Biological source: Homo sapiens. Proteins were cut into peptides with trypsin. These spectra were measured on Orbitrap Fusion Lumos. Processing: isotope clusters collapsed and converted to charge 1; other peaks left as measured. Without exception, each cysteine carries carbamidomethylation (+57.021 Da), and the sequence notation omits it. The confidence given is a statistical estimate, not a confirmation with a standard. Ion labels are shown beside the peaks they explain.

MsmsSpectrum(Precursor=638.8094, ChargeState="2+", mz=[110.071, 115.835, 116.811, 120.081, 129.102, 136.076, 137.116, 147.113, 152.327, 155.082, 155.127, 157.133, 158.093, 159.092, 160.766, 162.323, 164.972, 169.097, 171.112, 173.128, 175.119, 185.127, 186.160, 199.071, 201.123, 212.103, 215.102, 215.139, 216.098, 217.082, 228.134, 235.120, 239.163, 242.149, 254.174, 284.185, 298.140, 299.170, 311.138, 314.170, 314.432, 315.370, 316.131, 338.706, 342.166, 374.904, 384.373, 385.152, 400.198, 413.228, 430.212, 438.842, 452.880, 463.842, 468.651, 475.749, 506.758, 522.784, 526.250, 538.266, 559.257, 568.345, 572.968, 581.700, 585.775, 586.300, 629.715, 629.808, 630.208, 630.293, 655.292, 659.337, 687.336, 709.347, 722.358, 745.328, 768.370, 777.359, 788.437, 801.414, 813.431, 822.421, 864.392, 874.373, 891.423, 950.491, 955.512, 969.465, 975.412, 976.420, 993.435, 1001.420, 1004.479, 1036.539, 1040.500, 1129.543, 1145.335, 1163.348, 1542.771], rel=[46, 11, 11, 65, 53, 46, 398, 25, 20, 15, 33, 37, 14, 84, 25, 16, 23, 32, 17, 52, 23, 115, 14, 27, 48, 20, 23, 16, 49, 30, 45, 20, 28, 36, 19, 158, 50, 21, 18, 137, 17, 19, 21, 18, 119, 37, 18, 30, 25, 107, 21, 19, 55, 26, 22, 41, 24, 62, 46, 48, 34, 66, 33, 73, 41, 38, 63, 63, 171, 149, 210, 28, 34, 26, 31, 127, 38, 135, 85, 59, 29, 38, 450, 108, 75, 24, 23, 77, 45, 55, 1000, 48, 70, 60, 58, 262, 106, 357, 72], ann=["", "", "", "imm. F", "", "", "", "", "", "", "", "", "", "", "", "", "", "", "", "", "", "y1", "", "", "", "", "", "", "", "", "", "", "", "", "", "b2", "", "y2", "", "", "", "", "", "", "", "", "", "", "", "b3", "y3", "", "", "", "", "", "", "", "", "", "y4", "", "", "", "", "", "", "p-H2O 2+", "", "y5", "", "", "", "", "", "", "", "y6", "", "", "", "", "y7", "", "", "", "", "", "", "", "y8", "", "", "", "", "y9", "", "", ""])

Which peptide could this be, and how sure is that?
FK[Label:13C(6)15N(2)]ESFAEMNR[Label:13C(6)15N(4)] (prob. 99%)

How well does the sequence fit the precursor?
theoretical_mz=638.8091; error=+0.4 ppm.

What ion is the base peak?
The identity of the m/z 993.435 peak is y8: the last 8 residues (ESFAEMNR), charge 1+.